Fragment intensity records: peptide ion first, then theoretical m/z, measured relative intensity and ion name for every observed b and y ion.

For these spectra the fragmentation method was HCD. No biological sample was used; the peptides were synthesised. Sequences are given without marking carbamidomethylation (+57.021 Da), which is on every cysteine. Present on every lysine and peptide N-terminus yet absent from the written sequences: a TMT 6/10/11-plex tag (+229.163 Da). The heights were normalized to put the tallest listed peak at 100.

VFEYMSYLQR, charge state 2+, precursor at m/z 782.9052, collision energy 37
175.119 94 y1
303.178 11 y2
329.239 87 b1
416.262 10 y3
476.307 31 b2
579.325 11 y4
605.350 66 b3
666.357 19 y5
768.413 69 b4
797.397 16 y6
899.453 39 b5
960.461 56 y7
986.485 72 b6
1089.503 29 y8
1149.549 31 b7
1236.572 100 y9
1262.633 13 b8

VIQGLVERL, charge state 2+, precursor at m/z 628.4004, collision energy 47
132.102 4 y1
288.203 32 y2
329.239 88 b1
417.246 7 y3
442.323 46 b2
516.314 6 y4
562.853 2 b8^2
570.381 33 b3
627.403 100 b4
629.398 2 y5
686.420 9 y6
740.487 43 b5
814.478 31 y7
839.555 7 b6
927.562 14 y8

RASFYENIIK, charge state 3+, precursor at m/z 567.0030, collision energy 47
193.639 5 b1^2
272.674 10 b3^2
346.208 10 b4^2
376.276 100 y1
386.271 8 b1
427.740 13 b5^2
457.308 2 b2
489.360 64 y2
492.261 28 b6^2
544.340 9 b3
549.282 17 b7^2
602.444 12 y3
691.409 12 b4
716.487 4 y4
854.472 5 b5
983.515 10 b6
1097.558 10 b7

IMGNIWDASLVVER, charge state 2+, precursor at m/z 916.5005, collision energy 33
175.119 53 y1
304.162 8 y2
343.254 83 b1
403.230 6 y3
474.295 30 b2
502.298 3 y4
531.316 15 b3
645.359 41 b4
702.414 5 y6
758.443 49 b5
773.452 100 y7
888.479 16 y8
944.523 12 b6
1059.549 49 b7
1074.558 30 y9
1130.587 4 b8
1187.642 15 y10
1217.619 15 b9
1301.685 12 y11
1330.703 12 b10
1358.706 32 y12
1429.771 5 b11
1489.747 67 y13
1657.882 5 b13

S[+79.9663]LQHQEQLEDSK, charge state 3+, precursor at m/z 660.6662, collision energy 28
376.276 23 y1
388.189 21 b4^2
397.169 6 b1
452.218 53 b5^2
463.308 59 y2
516.739 66 b6^2
578.335 69 y3
580.769 100 b7^2
637.311 29 b8^2
638.311 30 b3
671.844 12 y9^2
701.832 18 b9^2
707.377 85 y4
759.345 8 b10^2
775.370 23 b4
792.415 2 y11^2
820.461 48 y5
903.429 4 b5
948.520 18 y6
1032.471 2 b6
1077.562 17 y7
1205.621 2 y8

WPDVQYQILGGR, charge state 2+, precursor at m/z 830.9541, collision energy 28
175.119 5 y1
289.162 4 y3
402.246 3 y4
416.250 100 b1
515.330 2 y5
623.333 4 y11^2
628.329 32 b3
643.389 3 y6
727.398 4 b4
806.452 3 y7
855.456 6 b5
934.510 2 y8
1018.520 2 b6
1033.579 18 y9
1146.578 3 b7
1148.606 2 y10
1245.659 38 y11
1259.662 2 b8
1372.746 1 b9

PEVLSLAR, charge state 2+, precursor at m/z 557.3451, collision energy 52
175.119 95 y1
246.156 15 y2
327.223 2 b1
359.240 7 y3
446.272 10 y4
456.266 100 b2
555.334 75 b3
559.356 7 y5
658.425 11 y6
668.418 35 b4
755.450 17 b5
787.467 3 y7

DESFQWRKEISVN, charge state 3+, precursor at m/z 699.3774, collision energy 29
133.061 67 y1
232.129 22 y2
345.197 100 b1
474.240 56 b2
561.272 56 b3
589.793 33 b7^2
630.867 11 y8^2
708.340 56 b4
811.946 33 y11^2
832.943 11 b9^2
836.399 56 b5
876.468 56 y12^2
889.486 22 b10^2
918.546 11 y6
933.002 11 b11^2

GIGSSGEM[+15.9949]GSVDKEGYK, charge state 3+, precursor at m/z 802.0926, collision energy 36
287.192 29 b1
376.276 29 y1
400.276 26 b2
457.297 12 b3
539.339 7 y2
541.834 100 y5^2
544.329 12 b4
596.361 38 y3
599.348 12 y6^2
631.361 10 b5
648.882 7 y7^2
688.383 7 b6
692.398 5 y8^2
720.909 10 y9^2
725.403 17 y4
794.426 5 y10^2
817.425 21 b7
1015.001 5 b16^2
1082.661 7 y5
1197.688 5 y6
1322.610 5 b12

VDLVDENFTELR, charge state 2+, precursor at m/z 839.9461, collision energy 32
175.119 46 y1
288.203 69 y2
329.239 38 b1
444.266 100 b2
557.350 31 b3
656.418 31 b4
771.445 77 b5
779.405 23 y6
900.488 23 b6
908.447 69 y7
1014.531 23 b7
1023.474 23 y8
1122.543 15 y9
1161.599 8 b8
1235.627 46 y10
1350.654 31 y11
1391.689 23 b10
1504.773 8 b11

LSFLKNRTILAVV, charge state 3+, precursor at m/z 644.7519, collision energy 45
118.086 45 y1
217.155 50 y2
343.254 94 b1
386.258 4 y7^2
430.286 72 b2
524.352 100 b5^2
577.355 69 b3
581.373 53 b6^2
659.424 19 b7^2
690.439 27 b4
709.948 32 b8^2
751.985 5 y11^2
766.490 63 b9^2
771.509 5 y7
795.501 5 y12^2
823.032 38 b10^2
858.550 13 b11^2
885.552 6 y8
1161.740 4 b6
1242.810 5 y9
1531.972 5 b9

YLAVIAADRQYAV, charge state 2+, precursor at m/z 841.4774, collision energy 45
118.086 4 y1
189.123 5 y2
393.234 100 b1
506.318 69 b2
577.355 99 b3
601.858 5 b9^2
636.346 38 y5
676.423 89 b4
789.507 32 b5
822.410 3 y7
860.544 16 b6
893.448 9 y8
931.581 3 b7
1006.532 9 y9
1046.608 5 b8
1105.600 4 y10
1176.637 8 y11
1289.721 8 y12

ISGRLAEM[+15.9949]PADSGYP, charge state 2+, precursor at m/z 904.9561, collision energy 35
116.071 77 y1
279.134 29 y2
343.254 26 b1
430.286 9 b2
478.790 34 b7^2
487.308 3 b3
552.308 14 b8^2
600.834 3 b9^2
636.353 14 b10^2
643.409 6 b4
693.866 100 b11^2
706.304 6 y7
737.382 17 b12^2
756.493 3 b5
765.893 80 b13^2
827.530 9 b6
847.424 49 b14^2
956.573 37 b7
1103.608 11 b8
1530.778 6 b13